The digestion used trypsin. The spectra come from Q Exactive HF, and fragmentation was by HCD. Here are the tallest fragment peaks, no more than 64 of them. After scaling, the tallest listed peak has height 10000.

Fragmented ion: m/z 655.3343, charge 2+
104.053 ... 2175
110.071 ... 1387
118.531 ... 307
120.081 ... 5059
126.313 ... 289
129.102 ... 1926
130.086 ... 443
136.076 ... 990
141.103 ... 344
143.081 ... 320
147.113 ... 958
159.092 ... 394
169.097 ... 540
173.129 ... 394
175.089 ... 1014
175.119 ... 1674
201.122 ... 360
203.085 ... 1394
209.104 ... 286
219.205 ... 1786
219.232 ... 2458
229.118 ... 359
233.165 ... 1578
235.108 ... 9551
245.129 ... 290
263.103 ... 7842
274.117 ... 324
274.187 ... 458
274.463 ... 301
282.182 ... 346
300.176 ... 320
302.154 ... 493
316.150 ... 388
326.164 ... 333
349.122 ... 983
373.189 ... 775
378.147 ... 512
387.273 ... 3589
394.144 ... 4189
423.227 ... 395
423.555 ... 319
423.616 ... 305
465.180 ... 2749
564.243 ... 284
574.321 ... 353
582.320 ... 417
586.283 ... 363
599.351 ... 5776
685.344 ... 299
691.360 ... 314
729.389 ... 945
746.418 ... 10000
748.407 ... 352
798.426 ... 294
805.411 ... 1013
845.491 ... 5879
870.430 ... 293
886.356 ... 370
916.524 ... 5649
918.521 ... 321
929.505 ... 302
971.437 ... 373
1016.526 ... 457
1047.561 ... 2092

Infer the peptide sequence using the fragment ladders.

The neutral mass of the precursor (m/z 655.3343, 2+) is 1308.654 Da.

y ions read from the C-terminal end; the starting point is water plus a proton (19.018):
y1 175.119: +156.101 = R
y2 274.187: +99.068 = V
y3 387.273: +113.086 = L/I
y5 599.351: +212.078 = a gap that could be D + P
y6 746.418: +147.067 = F
y7 845.491: +99.073 = V
y8 916.524: +71.033 = A
y9 1047.561: +131.037 = M
The gap from the last y ion to the whole peptide (MH+) is 262.10, which corresponds to a gap that could be D + F, or M + M

Start at 1.007 (a proton) and follow the b series from the N-terminus:
b2 263.103: +262.096 = a gap that could be D + F, or M + M
b3 394.144: +131.041 = M
b4 465.180: +71.036 = A
b5 564.243: +99.063 = V

From these steps alone: [gap 262.096]MAVF[gap 212.078]LVR. L is written for L/I.

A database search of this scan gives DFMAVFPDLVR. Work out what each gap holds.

The gap of 262.096 is DF, calculated 262.095.
The gap of 212.078 is PD, calculated 212.080.
Its calculated mass is 1308.654 Da, and the precursor gives 1308.654.

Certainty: almost certain, 99%
Assignments: 175.119 [y1] | 274.187 [y2] | 387.273 [y3] | 599.351 [y5] | 300.176 [y5++] | 746.418 [y6] | 845.491 [y7] | 916.524 [y8] | 1047.561 [y9] | 263.103 [b2] | 394.144 [b3] | 465.180 [b4] | 564.243 [b5] | 582.320 [y5-NH3] | 729.389 [y6-NH3] | 235.108 [a2] | 175.089 [internal MA-CO] | 201.122 [internal DL-CO] | 203.085 [internal MA] | 229.118 [internal DL] | 245.129 [internal FP] | 302.154 [internal MAV] | 104.053 [imm M] | 120.081 [imm F]